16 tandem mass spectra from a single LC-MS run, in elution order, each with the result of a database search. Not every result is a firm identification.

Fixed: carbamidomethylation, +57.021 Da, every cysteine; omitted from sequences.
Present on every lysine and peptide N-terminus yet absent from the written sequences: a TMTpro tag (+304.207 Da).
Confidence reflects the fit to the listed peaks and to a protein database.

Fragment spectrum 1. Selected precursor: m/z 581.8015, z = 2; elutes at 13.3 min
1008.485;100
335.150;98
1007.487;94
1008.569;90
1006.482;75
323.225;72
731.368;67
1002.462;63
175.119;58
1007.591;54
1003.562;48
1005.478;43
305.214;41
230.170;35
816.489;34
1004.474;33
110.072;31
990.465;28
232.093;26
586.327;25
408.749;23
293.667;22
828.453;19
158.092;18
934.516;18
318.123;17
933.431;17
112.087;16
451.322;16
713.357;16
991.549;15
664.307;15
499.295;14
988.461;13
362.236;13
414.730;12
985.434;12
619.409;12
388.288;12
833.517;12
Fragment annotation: [(175.119, "y1"), (335.150, "y2"), (664.307, "y5"), (362.236, "b1"), (499.295, "b2"), (586.327, "b3"), (828.453, "b5"), (414.730, "b5 2+"), (158.092, "y1-NH3"), (318.123, "y2-NH3"), (110.072, "imm. H"), (112.087, "imm. R-NH3"), (305.214, "tag ion")]
Sequences that fit:
  GHSIECR 0.99
Formula: C41[13C]7H80N14[15N]2O15S
Monoisotopic mass: 1161.5885 Da
Matched intensity: 26%

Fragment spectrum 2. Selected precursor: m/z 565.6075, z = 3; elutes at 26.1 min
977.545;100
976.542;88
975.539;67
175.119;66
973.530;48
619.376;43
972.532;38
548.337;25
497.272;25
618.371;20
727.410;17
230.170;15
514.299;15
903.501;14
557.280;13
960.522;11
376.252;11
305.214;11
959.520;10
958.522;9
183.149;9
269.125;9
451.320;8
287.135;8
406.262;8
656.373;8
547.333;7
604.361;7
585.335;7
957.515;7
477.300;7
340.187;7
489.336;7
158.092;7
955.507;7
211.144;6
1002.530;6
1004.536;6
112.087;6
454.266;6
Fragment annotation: [(175.119, "y1"), (557.280, "y6"), (376.252, "b1"), (489.336, "b2"), (604.361, "b3"), (158.092, "y1-NH3"), (112.087, "imm. R-NH3"), (305.214, "tag ion")]
Sequences that fit:
  AIDCGTSEGGPNGR 0.90
Formula: C61[13C]7H112N20[15N]2O26S
Monoisotopic mass: 1693.8014 Da
Matched intensity: 16%

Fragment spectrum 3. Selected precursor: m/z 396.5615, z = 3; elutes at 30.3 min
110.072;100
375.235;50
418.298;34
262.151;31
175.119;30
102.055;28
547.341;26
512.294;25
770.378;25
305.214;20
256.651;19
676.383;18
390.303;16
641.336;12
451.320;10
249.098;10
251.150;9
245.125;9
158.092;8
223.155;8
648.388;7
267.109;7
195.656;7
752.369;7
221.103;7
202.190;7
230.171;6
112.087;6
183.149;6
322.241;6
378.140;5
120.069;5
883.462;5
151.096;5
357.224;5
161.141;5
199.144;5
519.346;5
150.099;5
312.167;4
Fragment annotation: [(175.119, "y1"), (262.151, "y2"), (375.235, "y3"), (512.294, "y4"), (256.651, "y4 2+"), (641.336, "y5"), (770.378, "y6"), (418.298, "b1"), (547.341, "b2"), (676.383, "b3"), (158.092, "y1-NH3"), (245.125, "y2-NH3"), (357.224, "y3-H2O"), (312.167, "y5-H2O 2+"), (752.369, "y6-H2O"), (390.303, "a1"), (519.346, "a2"), (648.388, "a3"), (223.155, "internal-HL-CO"), (249.098, "internal-EH-H2O"), (251.150, "internal-HL"), (267.109, "internal-EH"), (102.055, "imm. E"), (110.072, "imm. H"), (112.087, "imm. R-NH3"), (305.214, "tag ion")]
Sequences that fit:
  IEEHLSR 0.99
Formula: C45[13C]7H87N13[15N]2O16
Monoisotopic mass: 1186.6631 Da
Matched intensity: 86%

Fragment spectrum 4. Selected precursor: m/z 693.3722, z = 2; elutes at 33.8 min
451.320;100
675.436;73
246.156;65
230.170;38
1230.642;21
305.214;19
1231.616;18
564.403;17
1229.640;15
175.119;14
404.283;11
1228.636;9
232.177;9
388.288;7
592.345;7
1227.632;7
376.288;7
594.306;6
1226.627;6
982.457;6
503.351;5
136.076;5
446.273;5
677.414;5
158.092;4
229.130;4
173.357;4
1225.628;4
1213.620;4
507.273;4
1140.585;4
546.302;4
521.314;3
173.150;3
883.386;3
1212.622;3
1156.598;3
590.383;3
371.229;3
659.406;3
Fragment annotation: [(175.119, "y1"), (246.156, "y2"), (883.386, "y8"), (982.457, "y9"), (404.283, "b1"), (503.351, "b2"), (590.383, "b3"), (677.414, "b4"), (1140.585, "b8"), (158.092, "y1-NH3"), (229.130, "y2-NH3"), (659.406, "b4-H2O"), (376.288, "a1"), (136.076, "imm. Y"), (305.214, "tag ion")]
Sequences that fit:
  VVSSYNADAR 0.99
Formula: C53[13C]7H97N15[15N]2O20
Monoisotopic mass: 1384.7271 Da
Matched intensity: 30%

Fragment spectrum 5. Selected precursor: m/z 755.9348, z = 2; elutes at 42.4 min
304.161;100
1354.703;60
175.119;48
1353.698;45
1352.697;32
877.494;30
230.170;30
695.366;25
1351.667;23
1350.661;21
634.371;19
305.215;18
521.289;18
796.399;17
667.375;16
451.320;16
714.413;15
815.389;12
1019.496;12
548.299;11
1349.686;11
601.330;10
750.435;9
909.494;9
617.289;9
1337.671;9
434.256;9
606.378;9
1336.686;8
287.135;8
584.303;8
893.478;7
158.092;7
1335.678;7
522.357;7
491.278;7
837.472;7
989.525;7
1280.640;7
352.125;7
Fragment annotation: [(451.320, "y1"), (522.357, "y2"), (877.494, "y5"), (434.256, "b1"), (521.289, "b2"), (634.371, "b3"), (606.378, "a3"), (305.215, "tag ion")]
Sequences that fit:
  ESLPEEAK 0.98
Formula: C54[13C]14H113N11[15N]4O22
Monoisotopic mass: 1509.8536 Da
Matched intensity: 17%
Another precursor seems to contribute: GEGFPTPTDER (2+, m/z 755.38): y1 175.119, y2 304.161, b2 491.278, b3 548.299, y5 617.289, b4 695.366, y7 815.389

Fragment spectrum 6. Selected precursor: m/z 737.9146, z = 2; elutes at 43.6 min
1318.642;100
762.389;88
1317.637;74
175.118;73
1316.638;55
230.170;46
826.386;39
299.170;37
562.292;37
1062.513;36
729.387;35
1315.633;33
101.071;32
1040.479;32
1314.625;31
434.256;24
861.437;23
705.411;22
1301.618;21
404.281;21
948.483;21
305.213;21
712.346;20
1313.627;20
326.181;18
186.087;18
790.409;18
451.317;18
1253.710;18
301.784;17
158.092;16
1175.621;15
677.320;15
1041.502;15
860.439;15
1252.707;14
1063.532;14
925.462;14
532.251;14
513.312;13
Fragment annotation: [(175.118, "y1"), (513.312, "y5"), (729.387, "y7"), (158.092, "y1-NH3"), (326.181, "y3-NH3"), (925.462, "y9-H2O"), (305.213, "tag ion")]
Sequences that fit:
  NLVDSEAVPAR 0.90
Formula: C57[13C]7H108N16[15N]2O21
Monoisotopic mass: 1473.8112 Da
Matched intensity: 16%
Another precursor seems to contribute: EYDNVCTLR (2+, m/z 737.37): b3 712.346, y6 762.389, b4 826.386, y8 1040.479

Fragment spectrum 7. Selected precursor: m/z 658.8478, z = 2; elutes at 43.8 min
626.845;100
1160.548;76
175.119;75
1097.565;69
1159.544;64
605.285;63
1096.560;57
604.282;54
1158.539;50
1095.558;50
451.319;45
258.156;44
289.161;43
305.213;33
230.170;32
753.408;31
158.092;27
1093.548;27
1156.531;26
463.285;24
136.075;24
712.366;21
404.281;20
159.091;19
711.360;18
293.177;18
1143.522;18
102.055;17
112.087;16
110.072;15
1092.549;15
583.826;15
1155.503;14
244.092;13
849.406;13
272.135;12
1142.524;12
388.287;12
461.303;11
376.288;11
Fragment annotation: [(175.119, "y1"), (404.281, "b1"), (461.303, "b2"), (753.408, "b4"), (158.092, "y1-NH3"), (258.156, "y2-CH4SO"), (849.406, "y7-CH4SO"), (376.288, "a1"), (626.845, "prec-CH4SO 2+"), (102.055, "imm. E"), (112.087, "imm. R-NH3"), (136.075, "imm. Y"), (305.213, "tag ion")]
Sequences that fit:
  VGYEIEM[Oxidation]R 0.98
Formula: C51[13C]7H94N12[15N]2O18S
Monoisotopic mass: 1315.6767 Da
Matched intensity: 32%

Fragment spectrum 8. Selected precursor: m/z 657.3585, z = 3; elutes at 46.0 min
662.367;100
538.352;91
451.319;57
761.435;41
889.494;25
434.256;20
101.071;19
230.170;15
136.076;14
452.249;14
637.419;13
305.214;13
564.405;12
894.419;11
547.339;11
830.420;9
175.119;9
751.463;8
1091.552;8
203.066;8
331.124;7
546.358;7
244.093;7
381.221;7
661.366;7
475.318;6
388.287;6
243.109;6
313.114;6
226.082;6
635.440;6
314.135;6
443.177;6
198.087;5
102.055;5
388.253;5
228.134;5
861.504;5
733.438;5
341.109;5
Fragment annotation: [(451.319, "y1"), (538.352, "y2"), (637.419, "y3"), (751.463, "y4"), (434.256, "b1"), (547.339, "b2"), (662.367, "b3"), (761.435, "b4"), (889.494, "b5"), (1091.552, "b7"), (861.504, "y5-H2O"), (733.438, "a4"), (203.066, "internal-SD"), (228.134, "internal-VQ"), (243.109, "internal-QN"), (244.093, "internal-DQ"), (313.114, "internal-QSD-H2O"), (331.124, "internal-QSD"), (101.071, "imm. Q"), (102.055, "imm. E"), (305.214, "tag ion")]
Sequences that fit:
  ELDVQSDQNVSK 0.99
Formula: C71[13C]14H142N18[15N]4O30
Monoisotopic mass: 1969.0613 Da
Matched intensity: 75%

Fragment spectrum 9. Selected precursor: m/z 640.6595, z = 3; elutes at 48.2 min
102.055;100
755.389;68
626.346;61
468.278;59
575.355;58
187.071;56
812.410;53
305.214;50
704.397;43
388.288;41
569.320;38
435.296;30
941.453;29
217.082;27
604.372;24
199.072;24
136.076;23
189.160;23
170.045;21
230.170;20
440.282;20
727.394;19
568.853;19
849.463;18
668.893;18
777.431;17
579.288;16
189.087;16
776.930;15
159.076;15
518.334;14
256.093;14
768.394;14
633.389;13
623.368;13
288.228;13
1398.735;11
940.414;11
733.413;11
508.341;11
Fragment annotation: [(508.341, "y2"), (623.368, "y3"), (849.463, "y5"), (579.288, "b2"), (940.414, "b5-H2O"), (102.055, "imm. E"), (136.076, "imm. Y"), (305.214, "tag ion")]
Sequences that fit:
  NCYESLPEDGK 0.90
Formula: C70[13C]14H132N16[15N]4O28S
Monoisotopic mass: 1918.9592 Da
Matched intensity: 21%

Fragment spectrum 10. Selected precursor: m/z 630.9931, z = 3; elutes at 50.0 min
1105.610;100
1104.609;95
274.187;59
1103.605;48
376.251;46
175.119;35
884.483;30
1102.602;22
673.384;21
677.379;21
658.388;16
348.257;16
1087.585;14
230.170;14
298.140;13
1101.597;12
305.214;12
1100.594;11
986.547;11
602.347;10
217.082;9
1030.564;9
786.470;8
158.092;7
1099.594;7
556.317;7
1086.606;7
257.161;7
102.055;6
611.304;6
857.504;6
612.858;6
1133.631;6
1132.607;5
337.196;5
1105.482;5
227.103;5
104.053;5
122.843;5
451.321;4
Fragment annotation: [(556.317, "b5 2+"), (612.858, "b6 2+"), (677.379, "b7 2+"), (102.055, "y1-H2O"), (217.082, "y2-H2O"), (104.053, "imm. M"), (305.214, "tag ion")]
Sequences that fit:
  DKDGSLEMATDT 0.90
Formula: C66[13C]14H133N15[15N]4O30S
Monoisotopic mass: 1889.9538 Da
Matched intensity: 9%

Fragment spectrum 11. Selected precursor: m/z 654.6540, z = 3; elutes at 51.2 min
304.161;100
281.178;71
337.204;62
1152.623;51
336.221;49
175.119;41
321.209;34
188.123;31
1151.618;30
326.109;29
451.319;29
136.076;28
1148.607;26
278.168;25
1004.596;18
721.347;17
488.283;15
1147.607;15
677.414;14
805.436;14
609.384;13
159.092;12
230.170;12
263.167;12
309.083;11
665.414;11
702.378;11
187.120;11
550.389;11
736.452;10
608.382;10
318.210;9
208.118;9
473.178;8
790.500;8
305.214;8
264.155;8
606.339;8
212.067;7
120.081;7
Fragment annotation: [(175.119, "y1"), (721.347, "y7"), (805.436, "b5"), (136.076, "imm. Y"), (159.092, "imm. W"), (305.214, "tag ion")]
Sequences that fit:
  LDTGNYSWGSEATTR 0.60
  none of these 0.40

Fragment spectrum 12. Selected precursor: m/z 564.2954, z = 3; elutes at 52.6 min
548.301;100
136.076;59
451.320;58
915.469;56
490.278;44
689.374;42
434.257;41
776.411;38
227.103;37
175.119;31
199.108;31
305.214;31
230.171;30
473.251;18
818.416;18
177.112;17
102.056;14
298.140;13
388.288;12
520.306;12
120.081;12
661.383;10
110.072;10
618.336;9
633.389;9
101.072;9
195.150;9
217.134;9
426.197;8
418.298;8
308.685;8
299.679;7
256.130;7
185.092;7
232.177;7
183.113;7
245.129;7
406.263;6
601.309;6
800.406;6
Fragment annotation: [(175.119, "y1"), (490.278, "y4"), (618.336, "y5"), (689.374, "y6"), (818.416, "y7"), (915.469, "y8"), (434.257, "b1"), (548.301, "b2"), (661.383, "b3"), (776.411, "b4"), (473.251, "y4-NH3"), (601.309, "y5-NH3"), (800.406, "y7-H2O"), (406.263, "a1"), (520.306, "a2"), (633.389, "a3"), (199.108, "internal-PE-CO"), (217.134, "internal-PF-CO"), (227.103, "internal-PE"), (245.129, "internal-PF"), (298.140, "internal-PEA"), (426.197, "internal-PEAQ"), (101.072, "imm. Q"), (102.056, "imm. E"), (120.081, "imm. F"), (305.214, "tag ion")]
Sequences that fit:
  ENIDPEAQPFAR 0.99
Formula: C68[13C]7H116N18[15N]2O24
Monoisotopic mass: 1689.8647 Da
Matched intensity: 72%

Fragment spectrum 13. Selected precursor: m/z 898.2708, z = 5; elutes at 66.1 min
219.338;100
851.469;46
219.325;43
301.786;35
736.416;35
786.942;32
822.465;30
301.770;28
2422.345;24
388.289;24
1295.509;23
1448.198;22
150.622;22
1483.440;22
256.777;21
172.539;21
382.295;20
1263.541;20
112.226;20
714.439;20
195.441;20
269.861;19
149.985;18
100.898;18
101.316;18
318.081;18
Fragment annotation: [(822.465, "y9 2+"), (736.416, "b7 2+"), (786.942, "b8 2+"), (851.469, "b9 2+")]
Sequences that fit:
  EFESELKTEPEESVAESSQVATSNKEEEK 0.60
  none of these 0.40

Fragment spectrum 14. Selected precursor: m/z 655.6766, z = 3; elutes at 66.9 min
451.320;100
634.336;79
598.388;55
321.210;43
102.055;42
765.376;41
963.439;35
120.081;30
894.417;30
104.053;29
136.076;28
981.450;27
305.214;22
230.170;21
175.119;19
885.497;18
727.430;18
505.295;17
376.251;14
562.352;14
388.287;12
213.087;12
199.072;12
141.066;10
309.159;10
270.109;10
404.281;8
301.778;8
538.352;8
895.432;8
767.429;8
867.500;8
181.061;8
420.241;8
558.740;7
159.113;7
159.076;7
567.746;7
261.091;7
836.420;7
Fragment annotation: [(451.320, "y1"), (598.388, "y2"), (727.430, "y3"), (885.497, "y5"), (376.251, "b1"), (505.295, "b2"), (634.336, "b3"), (765.376, "b4"), (894.417, "b5"), (981.450, "b6"), (963.439, "b6-H2O"), (141.066, "internal-GT-H2O"), (159.076, "internal-GT"), (261.091, "internal-EM"), (102.055, "imm. E"), (104.053, "imm. M"), (120.081, "imm. F"), (305.214, "tag ion")]
Sequences that fit:
  AEEMESVGTEFK 0.99
Formula: C73[13C]14H139N15[15N]4O29S
Monoisotopic mass: 1964.0058 Da
Matched intensity: 68%

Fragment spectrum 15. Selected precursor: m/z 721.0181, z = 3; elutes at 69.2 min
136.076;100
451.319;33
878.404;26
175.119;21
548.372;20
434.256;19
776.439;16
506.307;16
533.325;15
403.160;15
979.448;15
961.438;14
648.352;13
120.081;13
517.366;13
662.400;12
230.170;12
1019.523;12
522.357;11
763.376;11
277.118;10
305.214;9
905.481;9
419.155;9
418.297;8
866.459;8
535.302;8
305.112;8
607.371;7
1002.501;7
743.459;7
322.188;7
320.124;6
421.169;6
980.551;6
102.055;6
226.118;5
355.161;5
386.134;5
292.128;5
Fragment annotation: [(175.119, "y1"), (322.188, "y2"), (506.307, "y4"), (662.400, "y6"), (776.439, "y7"), (905.481, "y8"), (1019.523, "y9"), (434.256, "b1"), (533.325, "b2"), (648.352, "b3"), (763.376, "b4"), (878.404, "b5"), (979.448, "b6"), (1002.501, "y9-NH3"), (961.438, "b6-H2O"), (102.055, "imm. E"), (120.081, "imm. F"), (136.076, "imm. Y"), (305.214, "tag ion")]
Sequences that fit:
  EVDDDTYNENGVALFR 0.99
Formula: C87[13C]7H142N22[15N]2O34
Monoisotopic mass: 2160.0296 Da
Matched intensity: 62%

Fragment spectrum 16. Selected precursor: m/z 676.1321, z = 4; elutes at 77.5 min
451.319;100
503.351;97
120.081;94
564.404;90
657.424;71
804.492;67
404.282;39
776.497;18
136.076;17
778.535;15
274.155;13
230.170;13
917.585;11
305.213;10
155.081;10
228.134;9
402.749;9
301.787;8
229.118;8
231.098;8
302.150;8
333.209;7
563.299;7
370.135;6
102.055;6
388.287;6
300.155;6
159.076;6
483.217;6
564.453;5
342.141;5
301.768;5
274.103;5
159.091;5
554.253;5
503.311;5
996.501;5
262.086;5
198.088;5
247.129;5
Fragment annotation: [(451.319, "y1"), (564.404, "y2"), (778.535, "y4"), (404.282, "b1"), (503.351, "b2"), (657.424, "b4"), (804.492, "b5"), (917.585, "b6"), (776.497, "a5"), (155.081, "internal-PG"), (159.076, "internal-SA"), (228.134, "internal-LGG"), (229.118, "internal-DL"), (262.086, "internal-NM[Oxidation]"), (274.103, "internal-SAD"), (300.155, "internal-ADL"), (302.150, "internal-PGF"), (120.081, "imm. F"), (305.213, "tag ion")]
Sequences that fit:
  VVPGFLGGSADLASSNM[Oxidation]TLLK 0.90
Formula: C108[13C]14H203N25[15N]4O36S
Monoisotopic mass: 2700.5017 Da
Matched intensity: 82%

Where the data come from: Sample origin: Arabidopsis thaliana. Sample conditions: material: seedlings; medium: MS solid medium. Digest: trypsin. Precursors were fragmented using HCD; instrument: Q Exactive HF.